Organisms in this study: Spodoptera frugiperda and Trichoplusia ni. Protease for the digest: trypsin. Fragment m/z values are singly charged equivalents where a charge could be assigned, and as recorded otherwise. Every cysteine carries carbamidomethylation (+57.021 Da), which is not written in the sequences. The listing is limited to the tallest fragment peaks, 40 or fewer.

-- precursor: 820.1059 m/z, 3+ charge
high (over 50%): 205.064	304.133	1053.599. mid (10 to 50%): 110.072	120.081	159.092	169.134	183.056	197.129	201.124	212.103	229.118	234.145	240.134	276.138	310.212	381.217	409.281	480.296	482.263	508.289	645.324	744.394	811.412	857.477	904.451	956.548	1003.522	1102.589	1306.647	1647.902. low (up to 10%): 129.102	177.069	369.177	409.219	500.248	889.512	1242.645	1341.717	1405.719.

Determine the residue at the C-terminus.
Lysine, K.

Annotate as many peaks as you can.
234.145 -> y2 +SK, 381.217 -> y3 +F, 482.263 -> y4 +T, 645.324 -> y5 +Y, 744.394 -> y6 +V, 857.477 -> y7 +L, 956.548 -> y8 +V, 1053.599 -> y9 +P, 1647.902 -> y15, 205.064 -> b2 +M[+15.9949]G, 304.133 -> b3 +V, 811.412 -> b8, 1306.647 -> b13, 1405.719 -> b14 +V, 129.102 -> y1-H2O, 240.134 -> b3-CH4SO, 1242.645 -> b13-CH4SO, 1341.717 -> b14-CH4SO, 177.069 -> a2, 276.138 -> a3, 169.134 -> internal-PV-CO, 197.129 -> internal-PV, 201.124 -> internal-VT, 310.212 -> internal-PVL, 409.219 -> internal-TLGH, 409.281 -> internal-VPVL, 110.072 -> imm H, 120.081 -> imm F

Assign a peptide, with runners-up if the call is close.
M[+15.9949]GVVTLGHPDSPVVPVLVYTFSK
How sure: 99%

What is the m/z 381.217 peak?
m/z 381.217, ion y3, the last 3 residues (FSK), charge 1+.

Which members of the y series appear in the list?
y2, y3, y4, y5, y6, y7, y8, y9 and y15.

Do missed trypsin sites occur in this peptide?
Missed cleavages: none.

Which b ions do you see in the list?
b2, b3, b8, b13 and b14.